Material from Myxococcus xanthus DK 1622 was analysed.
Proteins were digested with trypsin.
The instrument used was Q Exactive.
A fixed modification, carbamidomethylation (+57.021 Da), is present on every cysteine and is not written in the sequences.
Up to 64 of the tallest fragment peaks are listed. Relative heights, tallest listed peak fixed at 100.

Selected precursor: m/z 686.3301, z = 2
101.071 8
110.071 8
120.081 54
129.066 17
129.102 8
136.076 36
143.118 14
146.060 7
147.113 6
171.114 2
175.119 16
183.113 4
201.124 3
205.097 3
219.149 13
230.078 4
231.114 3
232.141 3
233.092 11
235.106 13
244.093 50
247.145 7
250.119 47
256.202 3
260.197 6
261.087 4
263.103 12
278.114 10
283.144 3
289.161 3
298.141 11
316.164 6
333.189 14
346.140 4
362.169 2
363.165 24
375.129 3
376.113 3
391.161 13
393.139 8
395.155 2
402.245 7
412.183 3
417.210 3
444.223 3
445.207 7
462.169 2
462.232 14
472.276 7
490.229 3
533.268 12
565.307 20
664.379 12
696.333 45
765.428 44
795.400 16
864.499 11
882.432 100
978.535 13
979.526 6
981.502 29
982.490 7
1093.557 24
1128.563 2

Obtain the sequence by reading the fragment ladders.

Precursor record: m/z 686.3301 | charge 2+ | neutral mass 1370.646 Da.

y-ion ladder, read starting at the C-terminus, from H2O plus a proton (19.018):
y1 175.119: +156.101 = R
y2 232.141: +57.022 = G
y3 333.189: +101.048 = T
y4 462.232: +129.043 = E
y5 533.268: +71.036 = A
y6 696.333: +163.065 = Y
y7 795.400: +99.067 = V
y8 882.432: +87.032 = S
y9 981.502: +99.070 = V
y10 1128.563: +147.061 = F
MH+ minus the last y ion: 243.09 = maybe D + Q, or E + N, or G + W; order not shown

The b series is read from the N-terminus and starts from a proton (1.007):
b(n) 129.066: +128.059 = maybe Q, or A + G; order not shown
b(n) 244.093: +115.027 = D
b(n) 391.161: +147.068 = F
b(n) 490.229: +99.068 = V

These singly charged ions give only part of the sequence: [gap 128.059]DFVSVYAETGR.

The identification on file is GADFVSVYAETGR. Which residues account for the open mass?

128.059 Da is GA, whose residues add up to 128.059.
Calculated mass 1370.647 Da; observed 1370.646 Da.

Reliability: 99%
Identified fragments: 101.071 -> a_2, 120.081 -> immonium F, 129.066 -> b_2, 136.076 -> immonium Y, 175.119 -> y_1, 219.149 -> FV-CO internal, 232.141 -> y_2, 235.106 -> YA internal, 244.093 -> b_3, 247.145 -> FV internal, 263.103 -> DF internal, 316.164 -> y_3-NH3, 333.189 -> y_3, 362.169 -> DFV internal, 363.165 -> a_4, 391.161 -> b_4, 444.223 -> y_4-H2O, 445.207 -> y_4-NH3, 462.232 -> y_4, 490.229 -> b_5, 533.268 -> y_5, 696.333 -> y_6, 795.400 -> y_7, 882.432 -> y_8, 981.502 -> y_9, 1128.563 -> y_10
Likely co-fragmented peptide: NYDNVTVYLNR, 2+, precursor 685.84. Ions: 278.114 -> b_2, 289.161 -> y_2, 393.139 -> b_3, 402.245 -> y_3, 565.307 -> y_4, 664.379 -> y_5, 765.428 -> y_6, 864.499 -> y_7, 978.535 -> y_8, 1093.557 -> y_9